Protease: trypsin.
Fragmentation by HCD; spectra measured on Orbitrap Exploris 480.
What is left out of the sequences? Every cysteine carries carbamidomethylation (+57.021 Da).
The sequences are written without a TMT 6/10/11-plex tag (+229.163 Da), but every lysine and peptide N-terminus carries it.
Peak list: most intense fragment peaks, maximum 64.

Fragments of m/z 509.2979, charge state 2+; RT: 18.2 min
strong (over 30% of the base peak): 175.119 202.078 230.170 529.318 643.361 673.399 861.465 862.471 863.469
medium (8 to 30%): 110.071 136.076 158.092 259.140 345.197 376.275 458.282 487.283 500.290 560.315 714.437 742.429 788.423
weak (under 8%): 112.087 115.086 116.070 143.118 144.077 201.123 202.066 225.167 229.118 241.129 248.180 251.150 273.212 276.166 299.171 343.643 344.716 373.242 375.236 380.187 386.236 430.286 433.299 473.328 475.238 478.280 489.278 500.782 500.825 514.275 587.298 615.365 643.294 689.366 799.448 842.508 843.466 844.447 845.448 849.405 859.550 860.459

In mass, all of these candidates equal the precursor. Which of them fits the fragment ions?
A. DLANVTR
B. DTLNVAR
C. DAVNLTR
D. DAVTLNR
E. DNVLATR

A; DLANVTR. Counting the matched b and y ions gives 11 for A, 4 for B, 6 for C, 4 for D and 6 for E.

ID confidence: confident
Annotation: imm(R-NH3) (112.087) | y1-NH3 (158.092) | y1 (175.119) | int. VT (201.123) | tag ion (230.170) | y2-NH3 (259.140) | y2 (276.166) | int. LAN (299.171) | b1 (345.197) | y3 (375.236) | a2 (430.286) | b2 (458.282) | y4 (489.278) | prec-H2O²⁺ (500.290) | prec-NH3²⁺ (500.782) | b3 (529.318) | y5 (560.315) | a4 (615.365) | b4 (643.361) | y6 (673.399) | a5 (714.437) | b5 (742.429)